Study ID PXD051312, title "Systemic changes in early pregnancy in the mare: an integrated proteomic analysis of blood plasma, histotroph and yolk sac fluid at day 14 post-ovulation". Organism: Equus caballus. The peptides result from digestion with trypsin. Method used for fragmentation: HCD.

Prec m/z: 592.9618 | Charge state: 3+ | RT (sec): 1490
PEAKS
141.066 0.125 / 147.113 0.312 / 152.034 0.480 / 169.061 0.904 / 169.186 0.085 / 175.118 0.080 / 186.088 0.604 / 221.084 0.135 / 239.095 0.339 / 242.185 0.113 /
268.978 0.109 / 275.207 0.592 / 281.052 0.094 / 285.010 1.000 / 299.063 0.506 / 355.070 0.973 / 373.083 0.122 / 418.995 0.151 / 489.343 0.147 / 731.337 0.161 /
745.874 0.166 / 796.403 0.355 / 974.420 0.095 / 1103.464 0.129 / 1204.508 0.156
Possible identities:
* GQTSGRVDDNEETIKK: 0.90
Monoisotopic mass: 1775.8650 Da; Precursor error: -0.8 ppm; Backbone bonds with an ion: 5 of 15; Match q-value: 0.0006; Neutral mass: 1775.864 Da; Order not fixed by the main ion series: G1-Q2, S4-E12, T13-I14
Fragment annotation:
y1 147.113
b2-NH3 169.061
b2 186.088
y2 275.207
y4 489.343
y13++ 745.874
y14++ 796.403